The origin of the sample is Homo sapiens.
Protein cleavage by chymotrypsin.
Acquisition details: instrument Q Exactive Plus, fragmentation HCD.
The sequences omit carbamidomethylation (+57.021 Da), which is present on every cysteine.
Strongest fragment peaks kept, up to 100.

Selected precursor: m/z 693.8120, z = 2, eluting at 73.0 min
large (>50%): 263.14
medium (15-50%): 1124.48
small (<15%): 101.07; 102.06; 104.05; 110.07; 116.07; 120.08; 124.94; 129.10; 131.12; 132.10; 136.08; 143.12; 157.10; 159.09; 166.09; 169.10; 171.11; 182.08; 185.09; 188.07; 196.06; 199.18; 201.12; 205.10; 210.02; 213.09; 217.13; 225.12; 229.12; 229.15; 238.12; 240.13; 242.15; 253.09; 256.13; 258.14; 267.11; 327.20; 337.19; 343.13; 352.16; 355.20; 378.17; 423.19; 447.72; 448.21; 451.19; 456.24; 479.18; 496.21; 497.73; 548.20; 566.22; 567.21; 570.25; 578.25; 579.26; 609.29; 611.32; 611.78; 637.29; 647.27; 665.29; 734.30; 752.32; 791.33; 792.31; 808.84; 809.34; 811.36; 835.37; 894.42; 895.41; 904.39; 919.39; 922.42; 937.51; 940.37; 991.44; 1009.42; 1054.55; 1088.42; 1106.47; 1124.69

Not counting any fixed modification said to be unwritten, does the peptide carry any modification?
No modification to report.

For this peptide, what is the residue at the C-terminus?
Phenylalanine, written F.

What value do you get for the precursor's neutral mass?
1385.609 Da, from (m/z − 1.00728) × 2.

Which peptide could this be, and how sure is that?
SPEHDVSGISDPF
Est. probability: 99%
Other candidates: none close

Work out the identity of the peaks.
102.06 E immonium | 110.07 H immonium | 120.08 F immonium | 143.12 internal GI-CO | 157.10 a2 | 166.09 y1 | 171.11 internal GI | 185.09 b2 | 201.12 internal IS | 213.09 internal DP | 240.13 internal SGI-H2O | 253.09 internal HD | 258.14 internal SGI | 263.14 y2 | 267.11 internal EH | 352.16 internal HDV | 378.17 y3 | 451.19 b4 | 566.22 b5 | 665.29 b6 | 734.30 b7-H2O | 752.32 b7 | 791.33 b8-H2O | 809.34 b8 | 922.42 b9 | 991.44 b10-H2O | 1106.47 b11-H2O | 1124.48 b11

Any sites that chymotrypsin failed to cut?
None present.